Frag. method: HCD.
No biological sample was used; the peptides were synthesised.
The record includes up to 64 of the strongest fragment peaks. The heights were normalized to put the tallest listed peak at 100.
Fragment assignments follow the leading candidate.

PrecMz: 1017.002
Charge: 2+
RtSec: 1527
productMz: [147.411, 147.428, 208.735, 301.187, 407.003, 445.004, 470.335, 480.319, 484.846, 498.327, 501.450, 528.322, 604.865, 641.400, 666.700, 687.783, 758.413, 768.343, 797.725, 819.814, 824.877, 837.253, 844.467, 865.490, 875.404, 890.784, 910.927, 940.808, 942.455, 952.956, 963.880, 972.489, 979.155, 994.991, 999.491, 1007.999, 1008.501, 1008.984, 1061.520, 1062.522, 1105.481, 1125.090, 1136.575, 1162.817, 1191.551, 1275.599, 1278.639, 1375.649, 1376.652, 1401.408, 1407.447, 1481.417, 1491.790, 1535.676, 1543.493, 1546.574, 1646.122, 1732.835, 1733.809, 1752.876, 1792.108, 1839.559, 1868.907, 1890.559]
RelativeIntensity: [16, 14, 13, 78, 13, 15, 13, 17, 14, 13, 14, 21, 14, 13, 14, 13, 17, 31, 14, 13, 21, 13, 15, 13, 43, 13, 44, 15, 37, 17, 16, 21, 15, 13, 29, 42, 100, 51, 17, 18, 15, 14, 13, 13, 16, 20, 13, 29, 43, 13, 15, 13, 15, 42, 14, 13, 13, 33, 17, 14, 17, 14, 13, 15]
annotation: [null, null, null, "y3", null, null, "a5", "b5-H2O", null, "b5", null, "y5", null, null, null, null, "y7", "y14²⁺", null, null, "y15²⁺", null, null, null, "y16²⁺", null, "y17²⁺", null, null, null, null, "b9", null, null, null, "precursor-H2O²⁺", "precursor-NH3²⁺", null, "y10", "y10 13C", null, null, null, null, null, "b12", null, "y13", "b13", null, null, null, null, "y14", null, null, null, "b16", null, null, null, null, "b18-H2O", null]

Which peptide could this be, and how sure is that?
VLATLC[+57.0215]GQESTDTERAPGK (0.99)

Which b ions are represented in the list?
b5, b9, b12, b13 and b16.